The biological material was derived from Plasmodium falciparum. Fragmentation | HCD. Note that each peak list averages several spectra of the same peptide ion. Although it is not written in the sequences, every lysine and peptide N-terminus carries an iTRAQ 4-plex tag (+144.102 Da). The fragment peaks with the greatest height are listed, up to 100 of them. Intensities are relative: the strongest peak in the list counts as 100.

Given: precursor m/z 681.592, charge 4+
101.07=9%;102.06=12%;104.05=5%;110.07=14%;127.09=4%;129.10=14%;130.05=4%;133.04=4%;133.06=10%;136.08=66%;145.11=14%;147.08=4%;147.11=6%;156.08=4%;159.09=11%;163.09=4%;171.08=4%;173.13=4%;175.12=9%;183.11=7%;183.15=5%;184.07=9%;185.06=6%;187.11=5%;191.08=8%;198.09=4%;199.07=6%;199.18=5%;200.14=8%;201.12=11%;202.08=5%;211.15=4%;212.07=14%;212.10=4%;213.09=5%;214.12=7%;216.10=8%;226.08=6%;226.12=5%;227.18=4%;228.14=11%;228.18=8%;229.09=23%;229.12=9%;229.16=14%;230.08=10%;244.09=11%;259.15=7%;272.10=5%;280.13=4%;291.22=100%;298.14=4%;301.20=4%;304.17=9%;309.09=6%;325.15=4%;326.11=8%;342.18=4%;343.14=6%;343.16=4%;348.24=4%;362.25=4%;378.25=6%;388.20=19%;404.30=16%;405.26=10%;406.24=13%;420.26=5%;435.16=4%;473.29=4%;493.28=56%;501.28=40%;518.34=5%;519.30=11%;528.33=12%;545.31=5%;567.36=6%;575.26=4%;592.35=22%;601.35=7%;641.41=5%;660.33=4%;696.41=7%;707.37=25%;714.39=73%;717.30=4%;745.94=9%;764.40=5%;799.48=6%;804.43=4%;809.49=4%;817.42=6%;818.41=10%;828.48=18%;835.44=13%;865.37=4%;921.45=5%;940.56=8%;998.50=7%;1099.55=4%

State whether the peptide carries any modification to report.
No, none.

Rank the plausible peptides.
#1 NEIVNLINNNNNNTYQDVSDK | confident, 99%

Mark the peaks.
y1 (291.22), b5 (714.39), immonium Y (136.08), y3 (493.28), b3 (501.28), y5 (707.37), internal-NN (229.09), y4 (592.35), b2 (388.20), cleaved tag (145.11), y6 (835.44), y2 (406.24), immonium E (102.06), internal-QD (244.09), internal-NL (228.14), y6-NH3 (818.41), immonium Q (101.07), b7 (940.56), internal-NL-CO (200.14), internal-NT (216.10), b1 (259.15), y7 (998.50), internal-VN (214.12), internal-NNN (343.14), y6-H2O (817.42), internal-VS (187.11), internal-LI-CO (199.18), a3 (473.29), internal-QDV (343.16), internal-LI (227.18), internal-NT-H2O (198.09), y8 (1099.55), internal-INN (342.18)